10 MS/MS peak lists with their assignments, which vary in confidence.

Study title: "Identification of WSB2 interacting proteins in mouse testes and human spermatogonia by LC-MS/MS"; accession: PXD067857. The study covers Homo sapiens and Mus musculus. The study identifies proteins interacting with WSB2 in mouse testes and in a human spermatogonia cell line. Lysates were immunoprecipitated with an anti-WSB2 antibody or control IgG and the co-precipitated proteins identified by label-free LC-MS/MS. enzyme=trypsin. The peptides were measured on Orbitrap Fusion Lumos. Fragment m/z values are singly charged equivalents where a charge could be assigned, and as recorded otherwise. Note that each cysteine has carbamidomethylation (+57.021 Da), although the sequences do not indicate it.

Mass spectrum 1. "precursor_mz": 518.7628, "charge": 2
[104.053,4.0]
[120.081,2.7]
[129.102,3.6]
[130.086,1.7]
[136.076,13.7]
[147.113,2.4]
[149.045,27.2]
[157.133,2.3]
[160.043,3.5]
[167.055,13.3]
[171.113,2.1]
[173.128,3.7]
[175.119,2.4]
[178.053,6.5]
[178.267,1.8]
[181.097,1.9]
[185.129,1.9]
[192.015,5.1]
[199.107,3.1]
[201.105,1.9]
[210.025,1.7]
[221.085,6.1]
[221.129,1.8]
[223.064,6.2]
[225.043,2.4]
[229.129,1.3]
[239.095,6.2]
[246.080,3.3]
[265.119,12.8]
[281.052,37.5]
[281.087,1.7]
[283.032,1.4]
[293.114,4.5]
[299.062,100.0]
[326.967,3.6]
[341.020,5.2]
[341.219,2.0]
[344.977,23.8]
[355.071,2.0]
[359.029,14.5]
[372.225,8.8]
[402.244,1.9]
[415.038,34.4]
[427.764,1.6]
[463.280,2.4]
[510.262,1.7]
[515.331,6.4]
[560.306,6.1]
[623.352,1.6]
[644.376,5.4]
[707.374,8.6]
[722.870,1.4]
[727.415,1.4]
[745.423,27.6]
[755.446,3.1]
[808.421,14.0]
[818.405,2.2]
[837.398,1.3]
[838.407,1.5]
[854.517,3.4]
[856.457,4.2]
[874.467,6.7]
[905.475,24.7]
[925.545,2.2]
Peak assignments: 147.113: y1 +K; 372.225: y4 +PGA; 560.306: y6 +ST; 707.374: y7 +F; 808.421: y8 +T; 905.475: y9 +P; 129.102: y1-H2O; 130.086: y1-NH3; 201.105: a2; 104.053: immonium M; 120.081: immonium F
What it could be:
1) MPTFSTPGAK (0.85)
2) other (0.15)
Calculated monoisotopic mass: 1035.5059 Da | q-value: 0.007 | Protein match: Neuroblast differentiation-associated protein AHNAK (AHNAK, Q09666) | Residues: 633-642 | Observed mass: 1035.511 Da | Order not fixed by the main ion series: S5-T6, P7-A9

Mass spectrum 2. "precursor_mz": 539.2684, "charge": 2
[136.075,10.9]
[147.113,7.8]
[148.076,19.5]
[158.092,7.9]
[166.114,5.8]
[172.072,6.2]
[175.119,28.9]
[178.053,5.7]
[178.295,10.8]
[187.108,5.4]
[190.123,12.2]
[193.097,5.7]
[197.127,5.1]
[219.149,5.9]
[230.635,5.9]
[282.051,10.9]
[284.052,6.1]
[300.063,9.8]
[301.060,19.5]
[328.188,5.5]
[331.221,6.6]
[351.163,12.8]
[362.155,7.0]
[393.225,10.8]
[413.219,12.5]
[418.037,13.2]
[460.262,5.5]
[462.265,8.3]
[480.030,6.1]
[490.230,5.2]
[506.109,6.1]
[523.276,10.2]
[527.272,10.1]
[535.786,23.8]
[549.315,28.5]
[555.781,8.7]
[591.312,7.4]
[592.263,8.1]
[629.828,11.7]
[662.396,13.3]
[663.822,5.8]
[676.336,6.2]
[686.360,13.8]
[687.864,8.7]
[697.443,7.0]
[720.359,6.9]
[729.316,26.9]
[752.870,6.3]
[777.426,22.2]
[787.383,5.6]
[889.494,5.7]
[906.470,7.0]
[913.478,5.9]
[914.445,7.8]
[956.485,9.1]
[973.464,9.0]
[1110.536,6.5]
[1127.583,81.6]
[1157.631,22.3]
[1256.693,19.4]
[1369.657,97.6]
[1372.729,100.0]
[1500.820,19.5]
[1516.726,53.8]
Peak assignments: 175.119: y1 +R; 393.225: y3 +AF; 549.315: y5 +GV; 662.396: y6 +L; 777.426: y7 +D; 906.470: y8 +E; 172.072: b2 +NG; 158.092: y1-NH3
What it could be:
1) NGEDLGVAFR (0.90)
Calculated monoisotopic mass: 1076.5251 Da | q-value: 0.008 | Protein match: Heterogeneous nuclear ribonucleoprotein U-like protein 2 (Hnrnpul2, Q00PI9) | Residues: 377-386 | Observed mass: 1076.522 Da | Order not fixed by the main ion series: N1-G2, G6-V7, A8-F9

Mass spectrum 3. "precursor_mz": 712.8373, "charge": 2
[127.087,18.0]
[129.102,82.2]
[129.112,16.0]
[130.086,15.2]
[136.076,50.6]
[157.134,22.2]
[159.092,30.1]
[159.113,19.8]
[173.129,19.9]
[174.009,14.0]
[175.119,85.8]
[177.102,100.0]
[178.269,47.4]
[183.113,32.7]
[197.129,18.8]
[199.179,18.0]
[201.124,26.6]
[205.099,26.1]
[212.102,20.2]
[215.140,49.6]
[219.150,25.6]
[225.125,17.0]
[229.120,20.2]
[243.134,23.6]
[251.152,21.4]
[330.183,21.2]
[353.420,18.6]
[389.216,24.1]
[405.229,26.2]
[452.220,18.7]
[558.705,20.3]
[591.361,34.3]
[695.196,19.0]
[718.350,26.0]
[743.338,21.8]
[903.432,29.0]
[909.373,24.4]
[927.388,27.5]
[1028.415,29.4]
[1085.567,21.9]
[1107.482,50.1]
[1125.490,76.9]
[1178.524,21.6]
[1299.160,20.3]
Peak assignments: none
What it could be: unassigned
Observed mass: 1423.660 Da

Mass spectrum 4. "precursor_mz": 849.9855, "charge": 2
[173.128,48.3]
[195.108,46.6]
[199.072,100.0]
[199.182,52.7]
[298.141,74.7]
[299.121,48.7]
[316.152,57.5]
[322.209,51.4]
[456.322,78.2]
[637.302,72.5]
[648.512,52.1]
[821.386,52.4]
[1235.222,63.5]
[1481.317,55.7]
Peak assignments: 456.322: y4; 316.152: b3 +ESV; 199.072: b2-H2O; 298.141: b3-H2O
What it could be:
1) ESVLTATSILNNPIVK (0.60)
2) other (0.40)
Observed mass: 1697.956 Da

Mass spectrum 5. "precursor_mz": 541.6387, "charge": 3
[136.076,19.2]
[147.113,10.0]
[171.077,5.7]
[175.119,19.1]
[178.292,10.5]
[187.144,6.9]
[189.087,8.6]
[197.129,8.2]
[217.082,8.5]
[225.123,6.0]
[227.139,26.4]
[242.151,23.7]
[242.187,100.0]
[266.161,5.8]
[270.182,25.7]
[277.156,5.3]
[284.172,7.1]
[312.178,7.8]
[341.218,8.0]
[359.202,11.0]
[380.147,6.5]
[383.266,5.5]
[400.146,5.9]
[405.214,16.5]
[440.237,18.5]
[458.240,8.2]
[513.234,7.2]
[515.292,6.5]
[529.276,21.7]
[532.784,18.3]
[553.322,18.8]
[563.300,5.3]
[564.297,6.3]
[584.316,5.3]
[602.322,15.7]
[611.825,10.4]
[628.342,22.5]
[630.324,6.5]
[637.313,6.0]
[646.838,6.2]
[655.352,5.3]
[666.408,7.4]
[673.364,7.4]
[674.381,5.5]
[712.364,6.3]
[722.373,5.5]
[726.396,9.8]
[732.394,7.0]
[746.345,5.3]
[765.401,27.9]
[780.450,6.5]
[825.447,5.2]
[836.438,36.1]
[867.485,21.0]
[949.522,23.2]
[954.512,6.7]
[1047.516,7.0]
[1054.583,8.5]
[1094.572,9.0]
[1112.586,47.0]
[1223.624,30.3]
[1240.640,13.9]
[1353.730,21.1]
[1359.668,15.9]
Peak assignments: none
What it could be: no reliable match
Observed mass: 1621.894 Da

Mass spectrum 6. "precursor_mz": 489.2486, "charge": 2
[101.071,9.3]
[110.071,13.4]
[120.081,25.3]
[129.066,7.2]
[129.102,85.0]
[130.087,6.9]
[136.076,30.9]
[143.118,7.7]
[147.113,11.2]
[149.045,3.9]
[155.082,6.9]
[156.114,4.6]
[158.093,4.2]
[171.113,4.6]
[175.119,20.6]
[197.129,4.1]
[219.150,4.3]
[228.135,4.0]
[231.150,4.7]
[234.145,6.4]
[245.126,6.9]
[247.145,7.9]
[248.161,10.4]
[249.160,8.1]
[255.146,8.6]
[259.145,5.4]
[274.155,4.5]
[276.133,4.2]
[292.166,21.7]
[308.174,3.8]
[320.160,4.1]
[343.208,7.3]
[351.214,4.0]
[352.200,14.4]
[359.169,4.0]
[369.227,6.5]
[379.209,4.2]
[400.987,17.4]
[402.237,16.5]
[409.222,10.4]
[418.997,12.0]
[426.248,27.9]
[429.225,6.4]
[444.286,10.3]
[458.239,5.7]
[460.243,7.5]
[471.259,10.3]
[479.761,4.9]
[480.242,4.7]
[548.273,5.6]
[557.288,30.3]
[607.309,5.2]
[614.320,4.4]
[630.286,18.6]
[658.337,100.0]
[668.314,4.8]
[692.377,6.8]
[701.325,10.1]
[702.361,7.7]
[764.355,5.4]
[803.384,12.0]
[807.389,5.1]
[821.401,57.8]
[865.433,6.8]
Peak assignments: none
What it could be: no confident match
Observed mass: 976.483 Da

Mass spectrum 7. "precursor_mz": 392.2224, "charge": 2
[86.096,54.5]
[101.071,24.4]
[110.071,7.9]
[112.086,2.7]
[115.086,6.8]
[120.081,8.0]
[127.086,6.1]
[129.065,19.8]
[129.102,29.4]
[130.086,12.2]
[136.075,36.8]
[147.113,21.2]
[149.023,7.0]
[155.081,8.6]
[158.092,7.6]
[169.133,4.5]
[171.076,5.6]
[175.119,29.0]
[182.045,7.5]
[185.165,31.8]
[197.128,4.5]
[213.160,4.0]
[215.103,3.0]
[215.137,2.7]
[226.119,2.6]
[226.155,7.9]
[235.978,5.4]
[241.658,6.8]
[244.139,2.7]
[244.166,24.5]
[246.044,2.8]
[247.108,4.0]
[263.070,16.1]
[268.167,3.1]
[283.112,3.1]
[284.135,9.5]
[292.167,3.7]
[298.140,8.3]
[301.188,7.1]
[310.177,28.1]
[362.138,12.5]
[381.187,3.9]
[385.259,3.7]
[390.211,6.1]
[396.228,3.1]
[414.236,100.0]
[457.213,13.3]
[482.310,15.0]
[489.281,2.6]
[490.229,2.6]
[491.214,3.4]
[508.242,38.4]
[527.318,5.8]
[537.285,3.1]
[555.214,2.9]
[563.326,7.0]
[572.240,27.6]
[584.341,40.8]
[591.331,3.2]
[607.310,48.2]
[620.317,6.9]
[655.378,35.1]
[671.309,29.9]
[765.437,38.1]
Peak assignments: none
What it could be: no confident match
Observed mass: 782.430 Da

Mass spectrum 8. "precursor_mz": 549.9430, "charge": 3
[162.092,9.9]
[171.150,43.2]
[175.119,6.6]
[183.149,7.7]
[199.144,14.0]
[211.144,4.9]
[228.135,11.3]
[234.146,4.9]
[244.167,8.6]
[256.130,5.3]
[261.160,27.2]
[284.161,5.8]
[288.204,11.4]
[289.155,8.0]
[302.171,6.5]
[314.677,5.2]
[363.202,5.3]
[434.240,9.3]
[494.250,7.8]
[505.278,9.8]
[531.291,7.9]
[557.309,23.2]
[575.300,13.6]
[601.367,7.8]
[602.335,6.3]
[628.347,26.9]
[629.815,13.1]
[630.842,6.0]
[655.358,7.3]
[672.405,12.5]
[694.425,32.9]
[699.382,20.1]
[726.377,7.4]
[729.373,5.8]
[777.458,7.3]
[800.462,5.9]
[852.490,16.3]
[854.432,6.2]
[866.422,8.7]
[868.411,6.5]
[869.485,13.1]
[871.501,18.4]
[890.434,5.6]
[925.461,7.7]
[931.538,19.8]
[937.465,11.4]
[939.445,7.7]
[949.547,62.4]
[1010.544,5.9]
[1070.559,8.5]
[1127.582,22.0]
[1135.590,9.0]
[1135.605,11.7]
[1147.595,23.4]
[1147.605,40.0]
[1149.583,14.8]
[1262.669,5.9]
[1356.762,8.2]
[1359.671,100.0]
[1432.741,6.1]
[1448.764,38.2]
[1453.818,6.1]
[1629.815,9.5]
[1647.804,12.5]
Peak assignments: none
What it could be: no peptide assigned
Observed mass: 1646.807 Da

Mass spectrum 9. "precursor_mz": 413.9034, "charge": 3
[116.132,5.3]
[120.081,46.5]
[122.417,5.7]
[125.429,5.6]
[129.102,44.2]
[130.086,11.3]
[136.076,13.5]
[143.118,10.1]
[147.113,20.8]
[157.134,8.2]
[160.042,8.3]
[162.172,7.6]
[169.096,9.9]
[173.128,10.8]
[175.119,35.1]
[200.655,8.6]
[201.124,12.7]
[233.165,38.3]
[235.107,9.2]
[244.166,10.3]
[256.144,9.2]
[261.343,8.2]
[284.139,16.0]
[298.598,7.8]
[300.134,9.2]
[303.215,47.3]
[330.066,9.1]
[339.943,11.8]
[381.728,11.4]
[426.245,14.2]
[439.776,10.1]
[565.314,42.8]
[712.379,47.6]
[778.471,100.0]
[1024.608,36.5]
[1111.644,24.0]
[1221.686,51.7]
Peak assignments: none
What it could be: none found
Observed mass: 1238.688 Da

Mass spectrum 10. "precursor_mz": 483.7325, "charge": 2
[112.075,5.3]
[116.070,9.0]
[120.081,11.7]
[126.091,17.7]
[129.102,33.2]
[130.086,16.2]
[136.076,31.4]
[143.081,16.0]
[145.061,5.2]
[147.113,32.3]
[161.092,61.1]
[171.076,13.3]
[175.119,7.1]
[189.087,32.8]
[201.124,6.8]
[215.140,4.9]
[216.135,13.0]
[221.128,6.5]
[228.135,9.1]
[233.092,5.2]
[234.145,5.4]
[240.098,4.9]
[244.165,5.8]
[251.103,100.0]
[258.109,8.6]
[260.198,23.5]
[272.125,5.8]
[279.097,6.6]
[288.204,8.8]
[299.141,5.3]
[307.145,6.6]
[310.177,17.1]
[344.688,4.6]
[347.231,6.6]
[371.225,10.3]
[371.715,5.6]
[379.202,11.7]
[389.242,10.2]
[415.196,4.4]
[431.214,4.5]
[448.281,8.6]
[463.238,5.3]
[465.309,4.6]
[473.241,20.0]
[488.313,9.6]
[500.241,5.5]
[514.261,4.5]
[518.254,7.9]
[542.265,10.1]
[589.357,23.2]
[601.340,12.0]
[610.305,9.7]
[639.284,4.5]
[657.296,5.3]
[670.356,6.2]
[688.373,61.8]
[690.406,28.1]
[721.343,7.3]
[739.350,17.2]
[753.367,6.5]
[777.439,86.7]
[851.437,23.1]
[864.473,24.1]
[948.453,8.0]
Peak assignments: 147.113: y1 +K; 310.177: y2 +Y; 473.241: y3 +Y; 601.340: y4 +K; 688.373: y5 +S; 344.688: y5(2+); 851.437: y6 +Y; 279.097: b2 +DY; 657.296: b5 +SKY; 129.102: y1-H2O; 130.086: y1-NH3; 670.356: y5-H2O; 639.284: b5-H2O; 251.103: a2; 379.202: internal YSK; 542.265: internal YSKY; 136.076: immonium Y
What it could be:
1) DYSKYYK (0.95)
Calculated monoisotopic mass: 965.4494 Da | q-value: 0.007 | Observed mass: 965.450 Da | Order not fixed by the main ion series: none